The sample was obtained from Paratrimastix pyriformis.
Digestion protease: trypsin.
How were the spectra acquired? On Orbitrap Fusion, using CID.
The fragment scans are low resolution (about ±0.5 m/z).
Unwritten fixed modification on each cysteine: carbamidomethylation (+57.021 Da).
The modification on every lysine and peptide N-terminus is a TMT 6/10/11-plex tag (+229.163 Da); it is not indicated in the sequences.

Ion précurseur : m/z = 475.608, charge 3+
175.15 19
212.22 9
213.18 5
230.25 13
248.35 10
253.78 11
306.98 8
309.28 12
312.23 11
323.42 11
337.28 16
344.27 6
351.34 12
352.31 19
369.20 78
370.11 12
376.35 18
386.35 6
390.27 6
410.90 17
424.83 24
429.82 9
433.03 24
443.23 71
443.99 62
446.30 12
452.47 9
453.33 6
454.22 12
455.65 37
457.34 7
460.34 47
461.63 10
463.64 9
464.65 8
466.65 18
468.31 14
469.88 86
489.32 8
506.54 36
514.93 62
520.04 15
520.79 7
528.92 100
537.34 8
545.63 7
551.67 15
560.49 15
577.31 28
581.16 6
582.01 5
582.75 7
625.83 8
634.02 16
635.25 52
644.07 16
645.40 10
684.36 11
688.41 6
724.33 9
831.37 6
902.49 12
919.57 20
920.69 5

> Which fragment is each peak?
175.15 → y1+
253.78 → y4++
369.20 → y3+
370.11 → y3+ isotope
386.35 → b1+
424.83 → b5++
460.34 → b6++
469.88 → precursor-H2O+++
489.32 → y4-NH3+
528.92 → b7++
537.34 → b3-NH3+
577.31 → y5+ or b8++
625.83 → b9++
724.33 → y6+
919.57 → b6+
920.69 → b6+ isotope

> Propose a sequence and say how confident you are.
RPAFFAHPPR
Match confidence: very strong, 99%

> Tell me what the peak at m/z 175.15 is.
Peak at m/z 175.15, assigned y1+: the last residue (R), charge 1+.